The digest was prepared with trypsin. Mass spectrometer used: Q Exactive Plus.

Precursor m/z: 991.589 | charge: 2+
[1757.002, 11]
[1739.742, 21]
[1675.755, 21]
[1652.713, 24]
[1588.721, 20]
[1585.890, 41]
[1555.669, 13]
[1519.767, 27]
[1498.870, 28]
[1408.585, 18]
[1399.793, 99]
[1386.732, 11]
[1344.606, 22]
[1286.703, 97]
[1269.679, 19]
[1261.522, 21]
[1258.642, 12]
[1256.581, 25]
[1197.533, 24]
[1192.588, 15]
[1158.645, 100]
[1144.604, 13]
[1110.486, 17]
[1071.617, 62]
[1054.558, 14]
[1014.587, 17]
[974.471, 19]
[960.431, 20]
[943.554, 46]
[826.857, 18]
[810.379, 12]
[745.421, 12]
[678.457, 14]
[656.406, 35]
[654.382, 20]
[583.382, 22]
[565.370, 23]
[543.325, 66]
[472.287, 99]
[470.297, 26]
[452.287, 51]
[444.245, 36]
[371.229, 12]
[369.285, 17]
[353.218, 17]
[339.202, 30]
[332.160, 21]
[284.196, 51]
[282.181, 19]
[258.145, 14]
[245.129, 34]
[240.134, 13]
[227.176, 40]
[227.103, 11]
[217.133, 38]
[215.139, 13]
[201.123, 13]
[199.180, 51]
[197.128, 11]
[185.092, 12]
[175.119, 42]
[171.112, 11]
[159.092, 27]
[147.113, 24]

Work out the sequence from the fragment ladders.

The neutral mass calculated from the precursor m/z 991.589 and charge 2+ is 1981.163 Da.

y ions, from the C-terminus, starting at water plus a proton (19.018):
y1 175.119: +156.101 = R
y 472.287: +297.168 = an unread stretch
y 543.325: +71.038 = A
y 656.406: +113.081 = L/I
y 943.554: +287.148 = a gap consistent with M + R
y 1014.587: +71.033 = A
y 1071.617: +57.030 = G
y 1158.645: +87.028 = S
y 1286.703: +128.058 = Q
y 1399.793: +113.090 = L/I
y 1498.870: +99.077 = V
y 1585.890: +87.020 = S
Step from the last y ion to MH+: 396.28 = an unread stretch

The b series is read from the N-terminus and starts from a proton (1.007):
b2 227.176: +226.169 = possibly L/I + L/I
b3 284.196: +57.020 = G
b 583.382: +299.186 = an unread stretch

Across the two ladders, b 284.196 to the complement of y 1585.890: 113.09 = L/I

Together the steps give {226.169}GLSVLQSGA{287.148}LA{297.168}R, with each open stretch written as its mass. L is written for L/I.

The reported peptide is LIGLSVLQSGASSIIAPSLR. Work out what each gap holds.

LI weighs 226.168, for the gap of 226.169.
SSI weighs 287.148, for the gap of 287.148.
PSL weighs 297.169, for the gap of 297.168.
The peptide's calculated mass is 1981.157 Da.

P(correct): 0.99
Fragment annotation:
- 171.112: internal-IG
- 175.119: y1
- 185.092: internal-PS
- 199.180: a2
- 201.123: internal-LS
- 227.176: b2
- 240.134: internal-GLS-H2O
- 258.145: internal-GLS
- 282.181: internal-IAP
- 284.196: b3
- 371.229: internal-IGLS
- 472.287: y4
- 543.325: y5
- 565.370: b6-H2O
- 583.382: b6
- 656.406: y6
- 678.457: b7-H2O
- 943.554: y9
- 1014.587: y10
- 1071.617: y11
- 1158.645: y12
- 1269.679: y13-NH3
- 1286.703: y13
- 1399.793: y14
- 1498.870: y15
- 1585.890: y16
Another precursor seems to contribute: FPSPFFSSSFM(+15.99)MGDLDR (2+), giving b2 245.129, b3 332.160, b7 810.379, y11 1261.522, y12 1408.585, y14 1652.713, y15 1739.742